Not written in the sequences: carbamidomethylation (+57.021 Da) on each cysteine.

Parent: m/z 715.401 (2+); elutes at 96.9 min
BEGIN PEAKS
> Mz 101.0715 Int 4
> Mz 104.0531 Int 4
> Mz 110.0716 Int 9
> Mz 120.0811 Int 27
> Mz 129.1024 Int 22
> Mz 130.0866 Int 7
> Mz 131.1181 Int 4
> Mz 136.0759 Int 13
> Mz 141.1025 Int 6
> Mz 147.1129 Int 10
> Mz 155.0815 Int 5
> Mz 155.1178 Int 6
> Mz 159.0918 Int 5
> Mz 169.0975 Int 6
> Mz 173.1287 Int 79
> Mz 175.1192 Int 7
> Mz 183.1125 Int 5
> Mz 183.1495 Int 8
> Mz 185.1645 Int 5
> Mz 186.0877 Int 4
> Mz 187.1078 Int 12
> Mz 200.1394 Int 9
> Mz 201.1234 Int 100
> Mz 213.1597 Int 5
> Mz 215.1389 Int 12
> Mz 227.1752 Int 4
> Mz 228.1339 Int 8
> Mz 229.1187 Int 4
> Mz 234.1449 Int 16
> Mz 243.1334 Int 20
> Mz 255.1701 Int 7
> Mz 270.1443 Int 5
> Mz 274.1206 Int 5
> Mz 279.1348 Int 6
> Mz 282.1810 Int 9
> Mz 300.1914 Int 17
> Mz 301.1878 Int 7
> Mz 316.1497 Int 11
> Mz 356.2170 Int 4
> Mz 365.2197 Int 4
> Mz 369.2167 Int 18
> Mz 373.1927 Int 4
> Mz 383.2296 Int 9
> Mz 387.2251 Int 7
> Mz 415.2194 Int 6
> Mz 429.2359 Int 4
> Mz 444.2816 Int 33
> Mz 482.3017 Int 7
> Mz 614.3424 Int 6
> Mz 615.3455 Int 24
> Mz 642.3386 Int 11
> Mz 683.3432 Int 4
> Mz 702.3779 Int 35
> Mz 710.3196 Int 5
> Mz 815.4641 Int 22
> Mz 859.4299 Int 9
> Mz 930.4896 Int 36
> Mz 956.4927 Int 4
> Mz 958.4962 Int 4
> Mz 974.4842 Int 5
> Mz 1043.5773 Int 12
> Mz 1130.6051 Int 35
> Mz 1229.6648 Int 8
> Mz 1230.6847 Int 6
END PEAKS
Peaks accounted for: [(201.1234, "b2+"), (173.1287, "a2+"), (930.4896, "y9+"), (702.3779, "y7+"), (1130.6051, "y11+"), (444.2816, "y4+"), (129.1024, "y1-H2O+"), (369.2167, "b4-H2O+"), (300.1914, "b3+"), (234.1449, "y2+"), (1043.5773, "y10+"), (187.1078, "int. VS"), (316.1497, "int. SLD"), (147.1129, "y1+"), (282.1810, "b3-H2O+"), (1229.6648, "y12+"), (387.2251, "b4+"), (130.0866, "y1-NH3+"), (482.3017, "b5-H2O+"), (169.0975, "int. VS-H2O"), (415.2194, "int. VSLD"), (183.1125, "b2-H2O+"), (185.1645, "int. LV-CO"), (213.1597, "int. LV"), (229.1187, "int. LD"), (429.2359, "int. SLDL")]
Best hit: SLVSLDLSGNPISK
Confidence in the match: 0.99
Intensity explained: 62%
Source protein: PDZ domain-containing protein (NEMVEDRAFT_v1g10117, A7SS78)
Protein's organism: Nematostella vectensis
Observed mass: 1428.787 Da
Order not shown by the fragments: S1-L2, D6-L7, S8-N10, P11-I12

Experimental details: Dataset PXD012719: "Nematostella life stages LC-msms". Derived from Nematostella vectensis. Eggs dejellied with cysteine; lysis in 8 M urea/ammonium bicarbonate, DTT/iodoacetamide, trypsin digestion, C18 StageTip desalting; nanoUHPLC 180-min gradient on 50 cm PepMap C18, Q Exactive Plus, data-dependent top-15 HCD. Protein cleavage by trypsin. Fragmentation = HCD.